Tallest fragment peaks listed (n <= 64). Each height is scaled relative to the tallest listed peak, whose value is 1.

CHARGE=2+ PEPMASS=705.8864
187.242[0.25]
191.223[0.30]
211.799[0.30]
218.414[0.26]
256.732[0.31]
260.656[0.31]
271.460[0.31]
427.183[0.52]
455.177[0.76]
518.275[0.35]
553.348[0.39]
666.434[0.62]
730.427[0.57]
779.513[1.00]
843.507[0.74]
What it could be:
1. (pyro)-QDDLIILVM(ox)PVR | 90%
Molecular formula: C63H107N15O19S
Calculated mass: 1409.7588 Da
Mass error: -0.4 ppm
Explained intensity: 71%
Cleavages seen: 4 of 11
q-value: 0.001
Source protein: Beta sliding clamp (dnaN, Q8KGG7)
Location: 360-371
Species: Chlorobaculum tepidum
Residues the ladder does not order: Q1-L4, L7-V8, M9-R12
Fragment assignments: 518.275 y4; 730.427 y6; 843.507 y7; 455.177 b4; 553.348 y5-CH4SO; 666.434 y6-CH4SO; 779.513 y7-CH4SO; 427.183 a4

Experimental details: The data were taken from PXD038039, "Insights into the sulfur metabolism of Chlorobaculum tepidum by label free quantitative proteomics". The material is from Chlorobaculum tepidum TLS. Proteins were subjected to digestion with trypsin. The fragmentation method was HCD.